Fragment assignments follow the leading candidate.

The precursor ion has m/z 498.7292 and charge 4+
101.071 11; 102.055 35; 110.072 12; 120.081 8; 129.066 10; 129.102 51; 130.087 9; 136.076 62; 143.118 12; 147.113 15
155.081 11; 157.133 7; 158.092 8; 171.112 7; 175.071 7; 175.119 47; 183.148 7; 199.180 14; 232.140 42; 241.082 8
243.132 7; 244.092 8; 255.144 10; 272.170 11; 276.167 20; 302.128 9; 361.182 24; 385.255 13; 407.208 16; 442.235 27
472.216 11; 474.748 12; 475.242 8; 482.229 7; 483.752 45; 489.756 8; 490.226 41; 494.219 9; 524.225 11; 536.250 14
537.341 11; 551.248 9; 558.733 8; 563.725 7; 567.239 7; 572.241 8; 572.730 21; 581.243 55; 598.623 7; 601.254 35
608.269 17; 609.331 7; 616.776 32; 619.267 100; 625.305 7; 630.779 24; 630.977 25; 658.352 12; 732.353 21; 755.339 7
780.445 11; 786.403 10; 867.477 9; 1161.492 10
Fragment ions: {"y1 +R": 175.119, "y2 +G": 232.140, "y3 +E": 361.182, "y4 +E": 490.226, "y5 +E": 619.267, "y6 +L": 732.353, "b2 +SS": 175.071, "b7": 755.339, "b9^2 +YE": 524.225, "b10 +N": 1161.492, "b10^2": 581.243, "b11^2 +V": 630.779, "y1-NH3": 158.092, "y4-H2O": 472.216, "y5-H2O": 601.254, "y7-H2O^2": 407.208, "b10-H2O^2": 572.241, "b10-NH3^2": 572.730, "internal-LE": 243.132, "internal-EN": 244.092, "imm E": 102.055, "imm H": 110.072, "imm Y": 136.076}
Best match: SSEHKN[Deamidated]AYENVLEEEGR
Match probability: 0.85
Other candidates: SSEHKNAYEN[Deamidated]VLEEEGR (confidence 0.05)
Positional isomers that this scan does not fully resolve.
Modifications: deamidation on N6
Error: +0.4 ppm
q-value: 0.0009
Source protein: PDZK1-interacting protein 1 (Pdzk1ip1, Q9CQH0)
Residues: 92-108
Stretches of unproven order: E3-A7, Y8-E9

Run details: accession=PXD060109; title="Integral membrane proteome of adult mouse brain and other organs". Species sampled: Mus musculus. The sample: genotype: wild type; material: kidney; extract: integral membrane fraction (carbonate-extracted); time: adult. The proteins were cleaved with trypsin.